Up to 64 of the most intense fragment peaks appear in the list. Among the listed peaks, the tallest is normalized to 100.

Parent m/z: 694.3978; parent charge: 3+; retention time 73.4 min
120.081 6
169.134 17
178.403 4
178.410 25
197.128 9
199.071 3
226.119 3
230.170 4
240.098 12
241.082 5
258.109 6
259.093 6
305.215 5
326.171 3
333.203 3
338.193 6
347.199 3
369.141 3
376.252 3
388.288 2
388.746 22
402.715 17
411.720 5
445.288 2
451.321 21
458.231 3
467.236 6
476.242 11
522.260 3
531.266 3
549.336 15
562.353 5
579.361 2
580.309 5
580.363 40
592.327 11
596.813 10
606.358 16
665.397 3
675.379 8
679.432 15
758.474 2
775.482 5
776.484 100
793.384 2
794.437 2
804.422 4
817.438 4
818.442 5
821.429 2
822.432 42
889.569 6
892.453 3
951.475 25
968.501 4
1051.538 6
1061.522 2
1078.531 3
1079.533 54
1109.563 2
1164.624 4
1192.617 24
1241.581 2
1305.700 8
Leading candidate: (tmtpro)-PFGSEEQLLPVEK(tmtpro)
Chance of being right: 99%
Chemical formula: C83[13C]14H155N17[15N]4O28
Theoretical neutral mass: 2080.1702 Da
Precursor mass error: +0.7 ppm
Bond coverage: 10 of 12
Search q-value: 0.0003
Source protein: U5 small nuclear ribonucleoprotein 200 kDa helicase (SNRNP200, O75643)
Location: 454-466
Species: Homo sapiens
Precursor neutral mass: 2080.172 Da
Fragment ions: 120.081 (immonium F); 169.134 (PV-CO internal); 197.128 (PV internal); 240.098 (EQ-H2O internal); 241.082 (EE-H2O internal); 258.109 (EQ internal); 259.093 (EE internal); 305.215 (tag ion); 326.171 (PVE internal); 388.746 (y4++); 445.288 (y5++); 451.321 (y1); 549.336 (b2); 562.353 (y2-H2O); 580.363 (y2); 606.358 (b3); 675.379 (b4-H2O); 679.432 (y3); 758.474 (y4-H2O); 776.484 (y4); 794.437 (a5); 804.422 (b5-H2O); 822.432 (b5); 889.569 (y5); 951.475 (b6); 1051.538 (a7); 1061.522 (b7-H2O); 1079.533 (b7); 1164.624 (a8); 1192.617 (b8); 1305.700 (b9)

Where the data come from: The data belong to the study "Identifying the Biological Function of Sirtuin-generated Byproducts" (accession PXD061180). Sampled organism(s): Homo sapiens. Recorded for this sample: strain: HCT116; material: cell lysate; extract: soluble fraction after 48-58 °C heat gradient; multiplexed treatments: water control, O-acetyl-ADP-ribose, ADP-ribose, nicotinamide, NAD, AMP (1 mM each). For digestion, trypsin was used. These are HCD spectra acquired on Orbitrap Fusion Lumos.